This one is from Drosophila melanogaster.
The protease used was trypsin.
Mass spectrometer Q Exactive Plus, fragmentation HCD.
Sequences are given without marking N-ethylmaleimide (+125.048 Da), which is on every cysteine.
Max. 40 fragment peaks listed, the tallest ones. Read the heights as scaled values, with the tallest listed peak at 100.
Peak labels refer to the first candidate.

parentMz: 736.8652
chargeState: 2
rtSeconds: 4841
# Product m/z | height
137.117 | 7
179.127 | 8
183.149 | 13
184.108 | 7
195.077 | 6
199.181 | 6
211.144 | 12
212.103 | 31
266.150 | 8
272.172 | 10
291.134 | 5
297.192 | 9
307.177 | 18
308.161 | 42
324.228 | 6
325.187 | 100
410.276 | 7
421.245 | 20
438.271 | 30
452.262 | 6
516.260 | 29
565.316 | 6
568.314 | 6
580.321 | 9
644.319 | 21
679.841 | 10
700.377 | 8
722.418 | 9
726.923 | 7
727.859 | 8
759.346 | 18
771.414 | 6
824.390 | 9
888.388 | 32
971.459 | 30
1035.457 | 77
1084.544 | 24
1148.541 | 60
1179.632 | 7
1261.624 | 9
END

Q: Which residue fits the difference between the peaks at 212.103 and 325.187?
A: The gap equals 113.084 and corresponds to leucine or isoleucine (L/I), which has a residue mass of 113.084.

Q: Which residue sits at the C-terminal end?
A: That is arginine (R).

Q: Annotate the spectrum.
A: [(183.15, "int(PI-28)"), (184.11, "a2"), (195.08, "b2-17"), (211.14, "int(PI)"), (212.10, "b2"), (272.17, "y2"), (297.19, "a3"), (307.18, "b3-18"), (308.16, "b3-17"), (324.23, "int(PIL)"), (325.19, "b3"), (410.28, "a4"), (421.25, "b4-17"), (438.27, "b4"), (452.26, "y4-64"), (516.26, "y4"), (568.31, "b5-17"), (580.32, "y5-64"), (644.32, "y5"), (679.84, "y11^2+"), (727.86, "prec-18^2+"), (759.35, "y6"), (824.39, "y7-64"), (888.39, "y7"), (971.46, "y8-64"), (1035.46, "y8"), (1084.54, "y9-64"), (1148.54, "y9"), (1261.62, "y10")]

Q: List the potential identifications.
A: NPILFEDQPM[+15.9949]PR
Confidence: secure, 99%

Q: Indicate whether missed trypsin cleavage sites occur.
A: Missed cleavages: none.

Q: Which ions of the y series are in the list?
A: y2, y4, y5, y6, y7, y8, y9, y10 and y11.